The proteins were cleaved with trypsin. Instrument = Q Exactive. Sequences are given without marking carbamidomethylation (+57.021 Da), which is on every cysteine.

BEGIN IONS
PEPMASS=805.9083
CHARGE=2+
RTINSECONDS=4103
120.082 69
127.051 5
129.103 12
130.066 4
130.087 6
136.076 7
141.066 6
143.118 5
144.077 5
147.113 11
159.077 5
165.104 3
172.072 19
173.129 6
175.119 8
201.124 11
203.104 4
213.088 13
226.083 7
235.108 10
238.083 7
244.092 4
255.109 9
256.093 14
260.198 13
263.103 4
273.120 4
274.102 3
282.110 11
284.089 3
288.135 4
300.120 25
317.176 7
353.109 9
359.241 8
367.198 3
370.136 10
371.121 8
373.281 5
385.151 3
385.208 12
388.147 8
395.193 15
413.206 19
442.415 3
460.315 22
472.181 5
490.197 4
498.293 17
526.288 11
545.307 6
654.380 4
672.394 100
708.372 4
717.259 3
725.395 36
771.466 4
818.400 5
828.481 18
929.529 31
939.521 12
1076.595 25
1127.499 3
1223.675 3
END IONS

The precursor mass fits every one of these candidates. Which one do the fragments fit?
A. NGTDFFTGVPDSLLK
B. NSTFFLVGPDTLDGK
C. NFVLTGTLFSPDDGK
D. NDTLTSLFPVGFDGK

Choose A, NGTDFFTGVPDSLLK. b and y ions matched to peaks: 13 for A, 1 for B, 1 for C and 1 for D.

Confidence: 99%
Peak annotations: [(120.08, "immonium F"), (129.10, "y1-H2O"), (130.09, "y1-NH3"), (141.07, "internal-GT-H2O"), (144.08, "a2"), (147.11, "y1"), (159.08, "internal-GT"), (172.07, "b2"), (173.13, "internal-SL-CO"), (201.12, "internal-SL"), (213.09, "internal-PD"), (235.11, "internal-DF-CO"), (255.11, "b3-H2O"), (256.09, "b3-NH3"), (260.20, "y2"), (263.10, "internal-DF"), (273.12, "b3"), (274.10, "internal-GTD"), (282.11, "internal-PDS-H2O"), (300.12, "internal-PDS"), (370.14, "b4-H2O"), (371.12, "b4-NH3"), (373.28, "y3"), (388.15, "b4"), (413.21, "internal-PDSL"), (460.32, "y4"), (526.29, "internal-PDSLL"), (654.38, "y6-H2O"), (672.39, "y6"), (771.47, "y7"), (828.48, "y8"), (929.53, "y9"), (1076.60, "y10"), (1223.68, "y11")]